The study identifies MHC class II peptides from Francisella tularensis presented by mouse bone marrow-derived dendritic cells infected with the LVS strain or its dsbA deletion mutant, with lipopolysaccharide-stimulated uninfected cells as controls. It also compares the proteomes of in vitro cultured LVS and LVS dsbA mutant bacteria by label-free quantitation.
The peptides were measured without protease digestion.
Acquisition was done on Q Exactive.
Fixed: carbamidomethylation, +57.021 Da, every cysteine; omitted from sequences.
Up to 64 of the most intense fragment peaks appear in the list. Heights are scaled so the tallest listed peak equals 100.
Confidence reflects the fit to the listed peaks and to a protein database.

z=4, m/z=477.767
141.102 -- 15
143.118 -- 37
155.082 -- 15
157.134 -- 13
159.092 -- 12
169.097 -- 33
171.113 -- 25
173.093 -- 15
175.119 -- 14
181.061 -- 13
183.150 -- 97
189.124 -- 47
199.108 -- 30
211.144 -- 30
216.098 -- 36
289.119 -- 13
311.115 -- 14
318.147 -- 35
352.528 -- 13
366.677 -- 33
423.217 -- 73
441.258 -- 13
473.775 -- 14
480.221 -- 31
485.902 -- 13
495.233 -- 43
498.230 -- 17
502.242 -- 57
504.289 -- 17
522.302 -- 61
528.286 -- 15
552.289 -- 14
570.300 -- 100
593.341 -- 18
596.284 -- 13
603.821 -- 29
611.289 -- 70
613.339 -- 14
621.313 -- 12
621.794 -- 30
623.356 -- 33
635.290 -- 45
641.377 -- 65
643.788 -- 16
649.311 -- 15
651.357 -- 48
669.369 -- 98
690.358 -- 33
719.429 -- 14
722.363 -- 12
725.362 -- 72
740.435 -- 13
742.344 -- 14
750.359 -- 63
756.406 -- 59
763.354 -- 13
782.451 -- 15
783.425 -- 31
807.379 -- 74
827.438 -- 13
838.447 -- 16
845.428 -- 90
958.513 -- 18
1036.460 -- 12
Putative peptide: EVRGQVLAPLPIHGVADH
Confidence in the match: high
Runners-up: n/a
Mods: none | Theoretical neutral mass: 1907.0377 Da | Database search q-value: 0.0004 | Source protein: E3 ubiquitin-protein ligase RNF130 (Rnf130, Q8VEM1) | Residues: 69-86 | Neutral mass: 1907.039 Da
Fragment assignments: b5 (570.300) | b6 (669.369) | y8 (845.428) | y8++ (423.217) | a6 (641.377) | b6-H2O (651.357) | y6 (635.290) | y6++ (318.147) | y5-H2O (480.221) | y9 (958.513) | y5 (498.230) | b7 (782.451) | y10++ (528.286) | b5-H2O (552.289) | VRGQ internal (441.258) | y10+++ (352.528)